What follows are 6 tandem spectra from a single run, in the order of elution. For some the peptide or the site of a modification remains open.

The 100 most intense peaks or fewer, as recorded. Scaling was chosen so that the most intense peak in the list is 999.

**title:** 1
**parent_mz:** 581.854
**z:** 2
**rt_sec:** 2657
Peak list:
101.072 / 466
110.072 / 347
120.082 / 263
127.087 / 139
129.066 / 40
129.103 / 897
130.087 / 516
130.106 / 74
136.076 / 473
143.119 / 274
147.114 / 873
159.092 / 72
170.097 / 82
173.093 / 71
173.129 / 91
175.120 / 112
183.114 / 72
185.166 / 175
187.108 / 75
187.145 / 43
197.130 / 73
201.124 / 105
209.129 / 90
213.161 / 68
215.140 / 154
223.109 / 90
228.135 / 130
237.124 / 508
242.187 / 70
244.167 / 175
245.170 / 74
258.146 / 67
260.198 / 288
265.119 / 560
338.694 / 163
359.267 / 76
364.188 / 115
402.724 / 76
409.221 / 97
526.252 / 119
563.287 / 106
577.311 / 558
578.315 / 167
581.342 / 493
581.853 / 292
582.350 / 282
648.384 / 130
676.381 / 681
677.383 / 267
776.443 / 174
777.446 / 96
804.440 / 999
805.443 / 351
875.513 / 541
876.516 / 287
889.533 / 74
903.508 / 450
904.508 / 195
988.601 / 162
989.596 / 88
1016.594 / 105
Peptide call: (cam)-RYSLVQVIK, probability 0.45
Peak annotations: 101.072 Imm-Q, 129.103 y1-H2O, 130.087 y1-NH3, 130.106 y1-H2O isotope, 136.076 Imm-Y, 147.114 y1, 173.129 SL-CO internal, 183.114 SL-H2O internal, 185.166 LV-CO internal, 201.124 SL internal, 213.161 LV internal, 228.135 VQ internal, 242.187 y2-H2O, 244.167 y4^2+, 260.198 y2, 338.694 b5^2+, 359.267 y3, 364.188 YSL internal, 402.724 b6^2+, 577.311 b4, 578.315 b4 isotope, 581.853 parent^2+, 582.350 parent^2+ isotope, 648.384 a5, 676.381 b5, 677.383 b5 isotope, 776.443 a6, 777.446 a6 isotope, 804.440 b6, 805.443 b6 isotope, 875.513 a7, 876.516 a7 isotope, 903.508 b7, 904.508 b7 isotope, 988.601 a8, 1016.594 b8

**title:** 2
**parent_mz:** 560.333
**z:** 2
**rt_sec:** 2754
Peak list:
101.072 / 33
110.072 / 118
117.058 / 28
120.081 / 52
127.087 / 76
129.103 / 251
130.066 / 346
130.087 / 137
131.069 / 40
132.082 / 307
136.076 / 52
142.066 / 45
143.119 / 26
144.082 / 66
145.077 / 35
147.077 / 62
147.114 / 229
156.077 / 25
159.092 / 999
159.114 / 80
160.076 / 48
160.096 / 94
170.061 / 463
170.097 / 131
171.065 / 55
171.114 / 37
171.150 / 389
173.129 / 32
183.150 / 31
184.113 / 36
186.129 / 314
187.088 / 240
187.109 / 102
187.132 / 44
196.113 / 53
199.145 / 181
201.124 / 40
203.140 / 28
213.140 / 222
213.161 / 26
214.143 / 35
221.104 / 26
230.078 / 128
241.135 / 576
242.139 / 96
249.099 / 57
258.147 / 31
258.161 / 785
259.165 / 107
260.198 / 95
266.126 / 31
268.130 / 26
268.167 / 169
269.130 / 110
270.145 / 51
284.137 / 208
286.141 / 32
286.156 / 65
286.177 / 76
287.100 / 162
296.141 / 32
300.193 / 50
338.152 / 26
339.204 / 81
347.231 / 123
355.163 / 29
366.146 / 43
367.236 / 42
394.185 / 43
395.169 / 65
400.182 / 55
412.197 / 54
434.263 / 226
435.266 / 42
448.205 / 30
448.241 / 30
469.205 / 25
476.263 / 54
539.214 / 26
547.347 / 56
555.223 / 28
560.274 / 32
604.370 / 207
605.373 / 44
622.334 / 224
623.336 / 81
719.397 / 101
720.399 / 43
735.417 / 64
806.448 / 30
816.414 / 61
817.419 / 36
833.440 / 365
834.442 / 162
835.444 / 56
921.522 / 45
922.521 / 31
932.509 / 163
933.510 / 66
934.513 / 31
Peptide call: VVSVLPIQHQ, probability 0.95
Modified residues: none; Protein's organism: Equus caballus; Stretches of unproven order: P6-I7
Peak annotations: 101.072 Imm-Q, 110.072 Imm-H, 147.077 y1, 171.150 a2, 199.145 b2, 266.126 y2-H2O, 268.167 b3-H2O, 284.137 y2, 286.177 b3, 367.236 b4-H2O, 394.185 y3-H2O, 395.169 y3-NH3, 412.197 y3, 622.334 y5, 623.336 y5 isotope, 735.417 y6, 921.522 y8, 922.521 y8 isotope

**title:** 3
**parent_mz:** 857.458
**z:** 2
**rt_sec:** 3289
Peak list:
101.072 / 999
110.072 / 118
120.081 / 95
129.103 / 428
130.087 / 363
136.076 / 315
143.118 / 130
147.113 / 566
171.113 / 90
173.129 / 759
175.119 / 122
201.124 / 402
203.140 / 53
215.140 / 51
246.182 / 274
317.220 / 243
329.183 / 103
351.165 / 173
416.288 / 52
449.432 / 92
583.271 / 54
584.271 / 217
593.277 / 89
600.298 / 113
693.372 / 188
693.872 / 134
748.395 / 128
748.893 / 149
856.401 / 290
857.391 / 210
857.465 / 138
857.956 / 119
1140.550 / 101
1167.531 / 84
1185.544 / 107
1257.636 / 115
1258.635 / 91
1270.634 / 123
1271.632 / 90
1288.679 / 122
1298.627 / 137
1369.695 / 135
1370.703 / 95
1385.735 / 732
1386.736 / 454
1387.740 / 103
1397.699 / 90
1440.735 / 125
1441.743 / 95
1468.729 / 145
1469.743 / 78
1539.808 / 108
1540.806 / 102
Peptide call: SLQPGSEYTVTLVAVK and a sodium ion in place of a proton (+21.982 Da), position not fixed by the fragments, probability 0.90
Protein's organism: Equus caballus
Peak annotations: 101.072 Imm-Q, 129.103 y1-H2O, 130.087 y1-NH3, 136.076 Imm-Y, 143.118 VA-CO internal, 147.113 y1, 171.113 VA internal, 173.129 a2, 201.124 b2, 215.140 TL internal, 246.182 y2, 317.220 y3, 329.183 b3, 416.288 y4, 693.372 y13^2+, 693.872 y13^2+ isotope, 748.395 y14-H2O^2+, 748.893 y14-NH3^2+, 1167.531 b11-H2O, 1185.544 b11, 1270.634 a12, 1271.632 a12 isotope, 1288.679 y12, 1298.627 b12, 1369.695 a13, 1370.703 a13 isotope, 1385.735 y13, 1386.736 y13 isotope, 1387.740 y13 2nd isotope, 1397.699 b13, 1440.735 a14, 1441.743 a14 isotope, 1468.729 b14, 1469.743 b14 isotope

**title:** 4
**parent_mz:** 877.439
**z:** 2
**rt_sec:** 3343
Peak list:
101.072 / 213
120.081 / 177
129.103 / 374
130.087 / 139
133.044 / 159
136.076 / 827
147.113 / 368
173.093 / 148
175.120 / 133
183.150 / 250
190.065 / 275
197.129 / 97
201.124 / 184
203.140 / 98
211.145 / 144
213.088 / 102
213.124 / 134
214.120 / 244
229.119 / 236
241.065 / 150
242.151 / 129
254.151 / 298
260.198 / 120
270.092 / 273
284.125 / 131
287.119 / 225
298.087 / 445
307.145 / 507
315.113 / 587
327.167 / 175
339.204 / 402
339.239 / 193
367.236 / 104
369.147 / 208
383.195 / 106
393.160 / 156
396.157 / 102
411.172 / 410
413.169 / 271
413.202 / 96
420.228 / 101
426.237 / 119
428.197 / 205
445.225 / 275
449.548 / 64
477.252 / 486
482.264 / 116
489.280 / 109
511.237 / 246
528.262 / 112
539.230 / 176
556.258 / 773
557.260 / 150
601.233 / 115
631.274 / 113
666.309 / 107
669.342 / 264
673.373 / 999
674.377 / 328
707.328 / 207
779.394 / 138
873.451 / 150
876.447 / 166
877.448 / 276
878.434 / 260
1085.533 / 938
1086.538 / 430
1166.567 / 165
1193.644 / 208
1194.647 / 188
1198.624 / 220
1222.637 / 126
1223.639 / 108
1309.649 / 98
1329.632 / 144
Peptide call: (cam)-C(cam)PLQLPDAEPVGIC(cam)K, probability 0.45
Peak annotations: 101.072 Imm-Q, 129.103 y1-H2O, 130.087 y1-NH3, 133.044 Imm-C(cam), 147.113 y1, 183.150 PL-CO internal, 190.065 a1, 197.129 PV internal, 211.145 PL internal, 213.088 PD internal, 242.151 LQ internal, 254.151 PVG internal, 284.125 PDA internal, 287.119 a2, 307.145 y2, 315.113 b2, 339.204 PLQ internal, 367.236 PVGI internal, 383.195 EPVG internal, 413.169 PDAE internal, 420.228 y3, 428.197 b3, 477.252 y4, 528.262 a4, 539.230 b4-NH3, 556.258 b4, 557.260 b4 isotope, 669.342 b5, 673.373 y6, 674.377 y6 isotope, 873.451 y8, 1085.533 y10, 1086.538 y10 isotope, 1198.624 y11, 1309.649 y12-NH3

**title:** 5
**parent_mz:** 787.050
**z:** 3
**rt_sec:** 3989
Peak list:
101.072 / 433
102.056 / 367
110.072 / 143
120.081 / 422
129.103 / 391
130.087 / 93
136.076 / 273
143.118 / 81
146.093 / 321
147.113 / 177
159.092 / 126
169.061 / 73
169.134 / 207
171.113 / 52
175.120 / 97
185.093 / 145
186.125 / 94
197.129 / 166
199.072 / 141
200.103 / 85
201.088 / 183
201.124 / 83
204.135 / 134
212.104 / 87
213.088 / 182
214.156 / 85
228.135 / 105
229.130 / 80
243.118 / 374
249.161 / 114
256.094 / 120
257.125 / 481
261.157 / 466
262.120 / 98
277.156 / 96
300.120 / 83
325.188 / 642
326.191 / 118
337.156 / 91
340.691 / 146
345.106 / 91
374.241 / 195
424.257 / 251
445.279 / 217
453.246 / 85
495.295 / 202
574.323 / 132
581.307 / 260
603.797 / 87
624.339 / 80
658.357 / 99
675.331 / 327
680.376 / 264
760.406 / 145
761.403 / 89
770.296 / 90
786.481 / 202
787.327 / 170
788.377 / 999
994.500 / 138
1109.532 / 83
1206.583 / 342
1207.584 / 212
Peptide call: (cam)-AQPVQVAEGSEPDSFWEALGGK, probability 0.70
Peak annotations: 101.072 a1, 102.056 Imm-E, 120.081 Imm-F, 129.103 y1-H2O, 130.087 y1-NH3, 143.118 VA-CO internal, 147.113 y1, 159.092 Imm-W, 169.134 PV-CO internal, 171.113 VA internal, 185.093 PD-CO internal, 186.125 y2-H2O, 197.129 PV internal, 201.088 AE internal, 204.135 y2, 213.088 PD internal, 228.135 VQ internal, 229.130 a2, 257.125 b2, 261.157 y3, 300.120 PDS internal, 325.188 QPV internal, 326.191 QPV internal isotope, 337.156 b3-NH3, 374.241 y4, 424.257 PVQV internal, 445.279 y5, 453.246 b4, 495.295 PVQVA internal, 574.323 y6, 581.307 b5, 603.797 y11^2+, 624.339 PVQVAE internal, 680.376 b6, 760.406 y7, 761.403 y7 isotope, 994.500 y9, 1109.532 y10, 1206.583 y11, 1207.584 y11 isotope

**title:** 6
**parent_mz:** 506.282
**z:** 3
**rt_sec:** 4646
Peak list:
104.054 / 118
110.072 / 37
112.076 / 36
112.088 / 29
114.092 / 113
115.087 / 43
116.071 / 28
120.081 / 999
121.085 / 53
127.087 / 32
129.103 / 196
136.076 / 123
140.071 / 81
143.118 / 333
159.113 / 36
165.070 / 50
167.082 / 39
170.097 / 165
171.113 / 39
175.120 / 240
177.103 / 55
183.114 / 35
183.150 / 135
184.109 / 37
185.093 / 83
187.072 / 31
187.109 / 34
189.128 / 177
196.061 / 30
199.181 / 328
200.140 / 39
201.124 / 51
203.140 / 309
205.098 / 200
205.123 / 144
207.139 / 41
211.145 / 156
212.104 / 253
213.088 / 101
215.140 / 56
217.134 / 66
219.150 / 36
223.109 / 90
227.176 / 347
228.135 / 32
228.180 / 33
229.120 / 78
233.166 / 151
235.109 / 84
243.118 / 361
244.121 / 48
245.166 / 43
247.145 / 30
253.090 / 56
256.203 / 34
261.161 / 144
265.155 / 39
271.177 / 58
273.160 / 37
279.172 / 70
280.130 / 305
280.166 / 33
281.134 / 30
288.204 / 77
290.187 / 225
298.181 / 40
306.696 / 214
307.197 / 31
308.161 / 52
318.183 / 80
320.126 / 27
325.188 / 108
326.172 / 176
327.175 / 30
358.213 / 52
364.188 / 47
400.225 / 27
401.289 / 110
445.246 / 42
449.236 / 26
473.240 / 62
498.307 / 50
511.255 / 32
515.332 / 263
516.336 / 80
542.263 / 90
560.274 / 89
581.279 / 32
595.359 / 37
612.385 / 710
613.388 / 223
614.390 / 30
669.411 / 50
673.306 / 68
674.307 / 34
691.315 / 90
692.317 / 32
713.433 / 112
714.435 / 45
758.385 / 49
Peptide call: DPLFSMITPNILR, probability 0.99
Modified residues: none; Protein's organism: Equus caballus; Stretches of unproven order: D1-P2
Peak annotations: 104.054 Imm-M, 112.088 Imm-R-NH3, 120.081 Imm-F, 121.085 Imm-F isotope, 175.120 y1, 185.093 a2, 213.088 b2, 271.177 y2-NH3, 288.204 y2, 306.696 y5^2+, 307.197 y5^2+ isotope, 308.161 b3-H2O, 325.188 PNI internal, 326.172 b3, 327.175 b3 isotope, 358.213 PLF internal, 401.289 y3, 445.246 a4, 473.240 b4, 498.307 y4-NH3, 515.332 y4, 516.336 y4 isotope, 542.263 b5-H2O, 560.274 b5, 595.359 y5-NH3, 612.385 y5, 613.388 y5 isotope, 614.390 y5 2nd isotope, 673.306 b6-H2O, 674.307 b6-H2O isotope, 691.315 b6, 692.317 b6 isotope, 713.433 y6, 714.435 y6 isotope

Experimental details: The analysed material came from Equus caballus. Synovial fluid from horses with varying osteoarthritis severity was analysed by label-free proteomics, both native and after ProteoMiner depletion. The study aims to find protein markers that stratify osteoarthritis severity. Conditions of this sample: material: synovial fluid; extract: ProteoMiner depleted. The proteins had been digested by trypsin. Note that the instrument was Q Exactive.